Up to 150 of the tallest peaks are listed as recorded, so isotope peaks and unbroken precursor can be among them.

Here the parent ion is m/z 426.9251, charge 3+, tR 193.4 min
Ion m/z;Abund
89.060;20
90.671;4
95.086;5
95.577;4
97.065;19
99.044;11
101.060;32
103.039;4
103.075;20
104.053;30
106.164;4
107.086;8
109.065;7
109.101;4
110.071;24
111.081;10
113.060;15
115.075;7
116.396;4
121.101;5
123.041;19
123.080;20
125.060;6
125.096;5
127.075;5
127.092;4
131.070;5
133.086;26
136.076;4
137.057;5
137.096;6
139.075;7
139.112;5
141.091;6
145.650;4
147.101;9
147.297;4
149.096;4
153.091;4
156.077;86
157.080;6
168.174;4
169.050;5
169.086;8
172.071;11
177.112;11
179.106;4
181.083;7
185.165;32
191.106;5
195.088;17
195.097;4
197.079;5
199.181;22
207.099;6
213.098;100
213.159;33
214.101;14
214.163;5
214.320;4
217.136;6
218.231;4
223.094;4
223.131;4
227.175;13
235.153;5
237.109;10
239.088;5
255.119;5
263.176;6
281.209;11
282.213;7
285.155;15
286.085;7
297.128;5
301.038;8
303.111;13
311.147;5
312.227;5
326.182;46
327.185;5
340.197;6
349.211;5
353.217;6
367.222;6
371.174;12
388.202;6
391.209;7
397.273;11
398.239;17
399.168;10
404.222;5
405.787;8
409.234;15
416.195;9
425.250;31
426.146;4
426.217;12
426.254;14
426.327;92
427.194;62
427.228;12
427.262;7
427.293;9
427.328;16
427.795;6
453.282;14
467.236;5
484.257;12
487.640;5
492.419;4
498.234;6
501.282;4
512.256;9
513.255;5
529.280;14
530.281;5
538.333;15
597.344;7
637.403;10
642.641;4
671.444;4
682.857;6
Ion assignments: y1 +H (156.077), y2 +G (213.098), y3 +L (326.182), y4 +V (425.250), y5 +I (538.333), y6 +V (637.403), b2 +LL (227.175), b4 +GN (398.239), b5 +M (529.280), y2-H2O (195.088), b5-NH3 (512.256), a2 (199.181), a5 (501.282), internal-LGN (285.155), internal-GNM (303.111), internal-VIV (312.227), internal-LGNM (416.195), imm. M (104.053), imm. H (110.071), y1 isotope (157.080), y2 isotope (214.101), y3 isotope (327.185), y4 isotope (426.254), b5-NH3 isotope (513.255), b5 isotope (530.281)
Peptide: LLGNMIVIVLGH [99%]
Formula: C59H103N15O14S
Monoisotopic mass: 1277.7530 Da
Precursor error: +0.4 ppm
Explained intensity: 36%
Measured neutral mass: 1277.753 Da

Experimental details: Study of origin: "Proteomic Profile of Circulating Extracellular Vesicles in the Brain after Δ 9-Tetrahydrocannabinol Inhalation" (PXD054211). Biological source: Rattus norvegicus. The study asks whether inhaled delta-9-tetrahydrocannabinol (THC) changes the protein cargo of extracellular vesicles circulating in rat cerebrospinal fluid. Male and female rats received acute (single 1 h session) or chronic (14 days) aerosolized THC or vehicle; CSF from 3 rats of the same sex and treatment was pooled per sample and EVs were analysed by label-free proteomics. CSF EVs isolated by size-exclusion columns, lysed in RIPA, chloroform/methanol precipitated, reduced, alkylated, trypsin digested, C18 desalted; nanoLC-MS/MS on Q Exactive HF-X with HCD, label-free quantitation, triplicate injections. The sample: strain: Wistar; material: cerebrospinal fluid extracellular vesicles; extract: size-exclusion EV isolation, RIPA lysis, tryptic digest. The peptides result from digestion with trypsin. The mass spectrometer was Q Exactive HF-X.